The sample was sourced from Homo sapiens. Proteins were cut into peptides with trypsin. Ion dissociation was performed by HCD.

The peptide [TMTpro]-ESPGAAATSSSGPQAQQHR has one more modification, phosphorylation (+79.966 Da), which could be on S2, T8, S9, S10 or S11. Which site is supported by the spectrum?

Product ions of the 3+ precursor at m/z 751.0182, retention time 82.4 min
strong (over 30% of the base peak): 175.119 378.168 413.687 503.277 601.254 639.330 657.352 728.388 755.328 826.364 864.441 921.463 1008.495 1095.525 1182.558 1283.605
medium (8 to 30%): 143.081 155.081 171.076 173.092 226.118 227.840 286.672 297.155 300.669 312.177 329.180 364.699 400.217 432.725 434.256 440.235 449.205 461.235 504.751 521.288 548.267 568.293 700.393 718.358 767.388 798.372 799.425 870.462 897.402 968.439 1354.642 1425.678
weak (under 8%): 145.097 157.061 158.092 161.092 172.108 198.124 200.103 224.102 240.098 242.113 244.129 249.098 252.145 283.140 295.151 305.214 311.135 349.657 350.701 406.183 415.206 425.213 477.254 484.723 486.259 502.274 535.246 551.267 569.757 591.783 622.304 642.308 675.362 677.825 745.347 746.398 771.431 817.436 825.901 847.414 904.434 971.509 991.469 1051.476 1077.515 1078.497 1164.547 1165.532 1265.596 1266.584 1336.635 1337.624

Result: site S2, [TMTpro]-ES[Phospho]PGAAATSSSGPQAQQHR. It is S2, and not T8, that fits b4 at 755.328, b5 at 826.364 and y12 at 1283.605. It is S2, and not S9, that fits b4 at 755.328, b5 at 826.364 and y11 at 1182.558. Compatible with b4 at 755.328, b5 at 826.364 and y11 at 1182.558: S2. Not compatible: S10.

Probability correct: 99%
Peak assignments: 143.081 int. AA | 145.097 int. AT-CO | 155.081 int. PG | 158.092 y1-NH3 | 172.108 int. QA-CO | 173.092 int. AT | 175.119 y1 | 198.124 int. PQ-CO | 200.103 int. QA | 224.102 int. SGP-H2O | 226.118 int. PQ | 242.113 int. SGP | 244.129 int. AAT | 283.140 int. GPQ | 295.151 y2-NH3 | 297.155 int. PQA | 305.214 whole tag | 312.177 y2 | 425.213 int. PQAQ | 432.725 y7++ | 434.256 b1 | 440.235 y3 | 461.235 y8++ | 503.277 b2-H3PO4 | 504.751 y9++ | 548.267 y10++ | 551.267 y4-NH3 | 568.293 y4 | 591.783 y11++ | 601.254 b2 | 622.304 y5-NH3 | 639.330 y5 | 642.308 y12++ | 657.352 b4-H3PO4 | 677.825 y13++ | 718.358 precursor-H3PO4+++ | 728.388 b5-H3PO4 | 745.347 precursor-NH3+++ | 755.328 b4 | 767.388 y6 | 798.372 a5 | 799.425 b6-H3PO4 | 825.901 y17++ | 826.364 b5 | 847.414 y7-NH3 | 864.441 y7 | 870.462 b7-H3PO4 | 897.402 b6 | 904.434 y8-NH3 | 921.463 y8 | 968.439 b7 | 971.509 b8-H3PO4 | 991.469 y9-NH3 | 1008.495 y9 | 1051.476 b8-H2O | 1077.515 y10-H2O | 1078.497 y10-NH3 | 1095.525 y10 | 1164.547 y11-H2O | 1165.532 y11-NH3 | 1182.558 y11 | 1265.596 y12-H2O | 1266.584 y12-NH3 | 1283.605 y12 | 1336.635 y13-H2O | 1337.624 y13-NH3 | 1354.642 y13 | 1425.678 y14